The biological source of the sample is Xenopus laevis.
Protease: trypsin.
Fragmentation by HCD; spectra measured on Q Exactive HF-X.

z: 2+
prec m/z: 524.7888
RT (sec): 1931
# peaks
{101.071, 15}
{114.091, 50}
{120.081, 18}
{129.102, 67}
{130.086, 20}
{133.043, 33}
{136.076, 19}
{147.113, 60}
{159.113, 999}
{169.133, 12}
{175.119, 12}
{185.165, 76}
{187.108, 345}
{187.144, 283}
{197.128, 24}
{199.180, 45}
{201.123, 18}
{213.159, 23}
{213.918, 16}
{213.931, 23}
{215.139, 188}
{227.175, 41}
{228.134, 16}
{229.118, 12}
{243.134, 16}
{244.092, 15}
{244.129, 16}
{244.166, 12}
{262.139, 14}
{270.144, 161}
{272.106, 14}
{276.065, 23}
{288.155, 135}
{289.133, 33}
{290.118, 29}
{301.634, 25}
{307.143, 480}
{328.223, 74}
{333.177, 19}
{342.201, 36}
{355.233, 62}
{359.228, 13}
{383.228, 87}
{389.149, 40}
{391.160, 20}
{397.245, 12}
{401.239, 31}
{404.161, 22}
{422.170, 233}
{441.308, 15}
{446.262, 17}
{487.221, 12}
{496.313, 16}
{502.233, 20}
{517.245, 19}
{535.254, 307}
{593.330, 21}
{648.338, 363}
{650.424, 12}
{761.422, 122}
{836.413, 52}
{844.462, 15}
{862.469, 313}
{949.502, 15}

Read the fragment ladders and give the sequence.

Precursor: m/z 524.7888; charge: 2+; neutral mass: 1047.563 Da.

With water plus a proton (19.018) as the starting point, the y ladder from the C-terminus reads:
y1 147.113: +128.095 = K
y2 307.143: +160.030 = C(+57.02)
y3 422.170: +115.027 = D
y4 535.254: +113.084 = L/I
y5 648.338: +113.084 = L/I
y6 761.422: +113.084 = L/I
y7 862.469: +101.047 = T
Taking the last y ion from MH+ leaves 186.10 = a gap that could be S + V

b series, read from the N-terminus, beginning at a proton (1.007):
b2 187.108: +186.101 = a gap that could be S + V
b3 288.155: +101.047 = T
b4 401.239: +113.084 = L/I

That gives (186.101 Da)TLLLDC(cam)K; these steps do not settle the rest. Each L may be isoleucine.

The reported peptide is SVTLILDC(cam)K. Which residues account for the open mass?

- SV: calculated 186.100, observed 186.101
Calculated mass 1047.563 Da; observed 1047.563 Da.

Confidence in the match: very high
Marked peaks:
- y1, 147.113
- y2, 307.143
- y3, 422.170
- y4, 535.254
- y5, 648.338
- y6, 761.422
- y7, 862.469
- b2, 187.108
- b3, 288.155
- b4, 401.239
- y1-H2O, 129.102
- y1-NH3, 130.086
- y2-H2O, 289.133
- y2-NH3, 290.118
- y3-H2O, 404.161
- y4-H2O, 517.245
- y7-H2O, 844.462
- b3-H2O, 270.144
- b4-H2O, 383.228
- b5-H2O, 496.313
- a2, 159.113
- internal TL-CO, 187.144
- internal TL-H2O, 197.128
- internal LI-CO, 199.180
- internal VT, 201.123
- internal TL, 215.139
- internal LI, 227.175
- internal LD, 229.118
- internal DC(cam), 276.065
- internal TLI, 328.223
- internal ILD, 342.201
- internal LDC(cam), 389.149
- internal TLIL, 441.308
- internal ILDC(cam), 502.233
- imm. C(cam), 133.043